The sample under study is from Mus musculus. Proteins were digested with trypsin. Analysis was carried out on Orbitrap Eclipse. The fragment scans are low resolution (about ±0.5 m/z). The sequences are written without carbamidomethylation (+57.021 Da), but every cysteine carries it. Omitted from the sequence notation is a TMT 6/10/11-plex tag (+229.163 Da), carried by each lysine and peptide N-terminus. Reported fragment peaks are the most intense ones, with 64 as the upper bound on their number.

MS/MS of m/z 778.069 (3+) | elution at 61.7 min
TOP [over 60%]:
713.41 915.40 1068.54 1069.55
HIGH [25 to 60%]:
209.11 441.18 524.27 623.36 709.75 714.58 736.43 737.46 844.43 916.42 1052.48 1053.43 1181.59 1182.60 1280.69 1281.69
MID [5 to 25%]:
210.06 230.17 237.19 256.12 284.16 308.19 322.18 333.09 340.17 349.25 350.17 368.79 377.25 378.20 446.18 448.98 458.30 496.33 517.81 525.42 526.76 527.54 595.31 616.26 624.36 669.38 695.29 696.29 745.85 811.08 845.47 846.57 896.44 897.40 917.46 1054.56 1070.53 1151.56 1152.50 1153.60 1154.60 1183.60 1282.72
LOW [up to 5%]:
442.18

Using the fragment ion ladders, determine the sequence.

With m/z 778.069 and charge 3+, the precursor has a neutral mass of 2331.185 Da.

y ladder, starting at 19.018 for water plus a proton, read from the C-terminus:
y 458.30: +439.28 = an unread stretch
y 616.26: +157.96 = a gap consistent with A + S, or G + T
y 713.41: +97.15 = P
y 844.43: +131.02 = M
y 915.40: +70.97 = A
y 1052.48: +137.08 = H
y 1151.56: +99.08 = V
From the last y ion up to MH+: 1180.63 = an unread stretch

From a start of one proton (1.007), the b ions read from the N-terminal end:
b1 377.25: +376.24 = F with the terminal +229.16
b2 524.27: +147.02 = F
b3 623.36: +99.09 = V
b4 736.43: +113.07 = L/I
b5 896.44: +160.01 = C(+57.02)
b7 1068.54: +172.10 = a gap consistent with A + T, or D + G
b8 1181.59: +113.05 = L/I
b9 1280.69: +99.10 = V

So far the sequence reads FFVLC[gap 172.10]LVHAMP[gap 157.96][gap 439.28], with masses in place of the unread parts. Leu and Ile weigh the same, so both are written L.

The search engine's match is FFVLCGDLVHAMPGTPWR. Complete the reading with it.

The gap of 172.10 is GD, calculated 172.048.
The gap of 157.96 is GT, calculated 158.069.
The gap of 439.28 is PWR, calculated 439.233.
The peptide's calculated mass is 2331.186 Da.

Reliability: 99%
Annotation:
a1: 349.25
b4 2+: 368.79
b1: 377.25
b1 iso1: 378.20
y3-NH3: 441.18
y3-NH3 iso1: 442.18
y3: 458.30
a2: 496.33
y9-H2O 2+: 517.81
b2: 524.27
b2 iso1: 525.42
y9 2+: 526.76
a3: 595.31
y5: 616.26
b3: 623.36
b3 iso1: 624.36
y6-H2O: 695.29
y6-NH3: 696.29
b10 2+: 709.75
y6: 713.41
y6 iso1: 714.58
b4: 736.43
b4 iso1: 737.46
y7: 844.43
y7 iso1: 845.47
b5: 896.44
y8: 915.40
y8 iso1: 916.42
y9: 1052.48
y9 iso1: 1053.43
b7: 1068.54
b7 iso1: 1069.55
y10: 1151.56
y10 iso1: 1152.50
a8: 1153.60
b8: 1181.59
b8 iso1: 1182.60
b9: 1280.69
b9 iso1: 1281.69